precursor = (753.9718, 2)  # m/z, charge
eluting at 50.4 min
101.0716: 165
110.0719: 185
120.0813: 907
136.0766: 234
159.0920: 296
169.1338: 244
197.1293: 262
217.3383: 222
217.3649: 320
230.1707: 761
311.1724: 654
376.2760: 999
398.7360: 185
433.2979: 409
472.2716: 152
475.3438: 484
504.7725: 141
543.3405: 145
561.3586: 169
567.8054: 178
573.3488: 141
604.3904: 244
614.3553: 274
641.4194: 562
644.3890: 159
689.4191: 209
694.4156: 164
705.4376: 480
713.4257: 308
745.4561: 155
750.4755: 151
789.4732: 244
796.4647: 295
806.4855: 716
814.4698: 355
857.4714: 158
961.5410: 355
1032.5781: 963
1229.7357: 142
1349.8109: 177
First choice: [+229.1629]-TLEAILNFK[+229.1629]
Certainty: confident
Share of listed intensity explained: 24%
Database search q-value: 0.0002
Observed mass: 1505.929 Da
Assigned peaks: 120.0813 [immonium F]; 230.1707 [intact tag]; 376.2760 [y1]; 573.3488 [b3]; 644.3890 [b4]; 745.4561 [parent-NH3++]; 750.4755 [y4]

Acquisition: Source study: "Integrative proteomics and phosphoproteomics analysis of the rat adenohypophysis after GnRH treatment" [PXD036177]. Species: Rattus norvegicus. Experimental condition: material: adenohypophysis; multiplexed conditions: negative control and GnRH (gonadorelin) treated. Proteins were cut into peptides with trypsin. The peptide ions were fragmented by HCD; the mass spectrometer was Q Exactive HF.